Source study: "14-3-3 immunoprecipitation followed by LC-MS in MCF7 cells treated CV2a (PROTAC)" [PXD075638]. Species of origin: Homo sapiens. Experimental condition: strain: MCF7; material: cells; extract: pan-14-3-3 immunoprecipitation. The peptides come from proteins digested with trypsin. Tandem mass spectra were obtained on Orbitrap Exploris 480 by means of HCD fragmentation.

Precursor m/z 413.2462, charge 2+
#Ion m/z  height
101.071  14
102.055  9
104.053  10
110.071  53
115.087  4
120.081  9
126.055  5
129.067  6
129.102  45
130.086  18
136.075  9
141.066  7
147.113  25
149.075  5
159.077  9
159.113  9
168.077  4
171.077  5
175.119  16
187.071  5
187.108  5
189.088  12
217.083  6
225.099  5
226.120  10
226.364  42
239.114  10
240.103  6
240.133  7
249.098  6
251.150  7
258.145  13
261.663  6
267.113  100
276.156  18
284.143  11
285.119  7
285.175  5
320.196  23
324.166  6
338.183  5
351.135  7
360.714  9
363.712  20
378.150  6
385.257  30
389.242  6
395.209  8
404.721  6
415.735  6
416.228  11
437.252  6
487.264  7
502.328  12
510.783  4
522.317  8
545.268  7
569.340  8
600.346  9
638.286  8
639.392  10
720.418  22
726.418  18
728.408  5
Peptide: VSHLIEK, 99%
Modified residues: none | Calculated monoisotopic mass: 824.4756 Da | Backbone bonds with an ion: 6 of 6 | Source protein: Plakophilin-3 (PKP3, Q9Y446) | Position in protein: 697-703 | Taxon: Homo sapiens | Measured neutral mass: 824.478 Da | Cleavage: one end was not made by the enzyme | Order taken from the database: none
Fragment ions: imm E (102.055) | imm H (110.071) | y1-H2O (129.102) | y1-NH3 (130.086) | y1 (147.113) | a2 (159.113) | b2 (187.108) | y2-H2O (258.145) | y2 (276.156) | y5++ (320.196) | b3 (324.166) | internal SHL (338.183) | y6++ (363.712) | y3 (389.242) | b4 (437.252) | y4 (502.328) | y5 (639.392) | y6 (726.418)